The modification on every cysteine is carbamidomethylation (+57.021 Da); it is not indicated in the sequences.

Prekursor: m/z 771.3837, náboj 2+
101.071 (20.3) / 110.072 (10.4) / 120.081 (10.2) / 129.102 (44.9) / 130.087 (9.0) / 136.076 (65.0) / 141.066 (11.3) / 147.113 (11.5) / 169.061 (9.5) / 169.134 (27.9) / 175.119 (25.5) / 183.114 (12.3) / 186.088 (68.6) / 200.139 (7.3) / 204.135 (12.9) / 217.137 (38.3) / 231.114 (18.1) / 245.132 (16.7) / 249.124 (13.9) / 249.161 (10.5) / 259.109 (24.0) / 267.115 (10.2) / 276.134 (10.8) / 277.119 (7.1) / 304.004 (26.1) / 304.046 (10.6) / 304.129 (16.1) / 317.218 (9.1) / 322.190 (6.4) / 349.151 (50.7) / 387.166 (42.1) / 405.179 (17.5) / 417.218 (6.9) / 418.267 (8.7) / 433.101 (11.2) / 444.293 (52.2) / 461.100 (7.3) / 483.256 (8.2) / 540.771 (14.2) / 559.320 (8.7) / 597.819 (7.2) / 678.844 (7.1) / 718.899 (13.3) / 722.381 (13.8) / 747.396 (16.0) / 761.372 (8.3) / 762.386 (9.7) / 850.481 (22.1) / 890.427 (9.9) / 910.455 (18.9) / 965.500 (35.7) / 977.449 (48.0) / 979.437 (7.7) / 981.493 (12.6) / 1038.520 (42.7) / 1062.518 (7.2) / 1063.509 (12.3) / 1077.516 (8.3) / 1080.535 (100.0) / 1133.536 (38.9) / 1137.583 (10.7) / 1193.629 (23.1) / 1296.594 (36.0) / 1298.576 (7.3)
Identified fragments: 136.076: Y immonium, 169.061: b2-NH3, 175.119: y1, 186.088: b2, 349.151: b3, 444.293: y4, 483.256: y8^2+, 540.771: y9^2+, 559.320: y5, 678.844: y11^2+, 722.381: y6, 762.386: precursor-H2O^2+, 850.481: y7, 965.500: y8, 1062.518: y9-H2O, 1063.509: y9-NH3, 1080.535: y9
Top candidate: ANYIN[+0.9840]DKYDGLVR, 0.99
Modifications: deamidation on N5; Bonds covered: 9 of 12; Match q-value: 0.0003; From protein: MORN repeat protein (HCBAA847_0424, A0AAI8MLD4); Neutral mass: 1540.753 Da; Residues whose order the peaks leave open: A1-N2, G10-V12

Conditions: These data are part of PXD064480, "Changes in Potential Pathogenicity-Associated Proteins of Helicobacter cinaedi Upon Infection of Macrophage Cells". Material from Helicobacter cinaedi CCUG 18818 = ATCC BAA-847 was analysed. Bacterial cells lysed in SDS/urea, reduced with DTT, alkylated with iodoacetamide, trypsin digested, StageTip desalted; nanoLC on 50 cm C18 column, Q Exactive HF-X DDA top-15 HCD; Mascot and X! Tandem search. Experimental condition: strain: ATCC BAA-847. The proteins had been digested by trypsin.